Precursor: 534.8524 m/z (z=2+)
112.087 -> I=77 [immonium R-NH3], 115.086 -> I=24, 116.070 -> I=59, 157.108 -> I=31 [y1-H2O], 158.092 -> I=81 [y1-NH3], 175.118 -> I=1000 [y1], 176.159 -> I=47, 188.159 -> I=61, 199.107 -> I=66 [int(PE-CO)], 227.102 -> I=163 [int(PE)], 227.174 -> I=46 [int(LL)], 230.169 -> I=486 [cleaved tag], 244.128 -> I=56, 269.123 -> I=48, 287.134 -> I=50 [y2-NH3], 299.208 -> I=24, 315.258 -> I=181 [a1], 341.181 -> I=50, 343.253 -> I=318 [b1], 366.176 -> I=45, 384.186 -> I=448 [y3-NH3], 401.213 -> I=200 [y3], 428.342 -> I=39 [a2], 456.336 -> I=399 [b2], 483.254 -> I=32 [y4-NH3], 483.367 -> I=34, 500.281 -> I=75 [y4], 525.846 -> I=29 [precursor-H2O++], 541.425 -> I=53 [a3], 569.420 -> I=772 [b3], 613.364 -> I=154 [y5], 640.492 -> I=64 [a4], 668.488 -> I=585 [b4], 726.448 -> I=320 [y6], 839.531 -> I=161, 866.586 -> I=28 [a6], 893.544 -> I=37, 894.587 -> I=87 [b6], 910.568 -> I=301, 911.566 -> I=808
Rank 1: (+229.16)-LLLVPER
How sure: confident, 99%
PTMs: a TMT 6/10/11-plex tag on the N-terminus
Formula: C47[13C]4H90N11[15N]O12
Monoisotopic mass: 1067.6906 Da
Precursor mass error: -0.3 ppm
Protein match: BIG2 domain-containing protein (NEMVEDRAFT_v1g243793, A7S9N9)
Species: Nematostella vectensis
Observed mass: 1067.690 Da

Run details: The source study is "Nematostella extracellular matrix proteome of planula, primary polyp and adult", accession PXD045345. The biological material was derived from Nematostella vectensis. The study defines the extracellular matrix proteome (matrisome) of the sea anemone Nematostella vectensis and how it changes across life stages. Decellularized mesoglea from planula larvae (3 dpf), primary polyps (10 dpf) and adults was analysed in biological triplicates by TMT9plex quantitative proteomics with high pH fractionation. Sample conditions: material: decellularized mesoglea (extracellular matrix). Digestion protease: trypsin. Spectrometer: Q Exactive.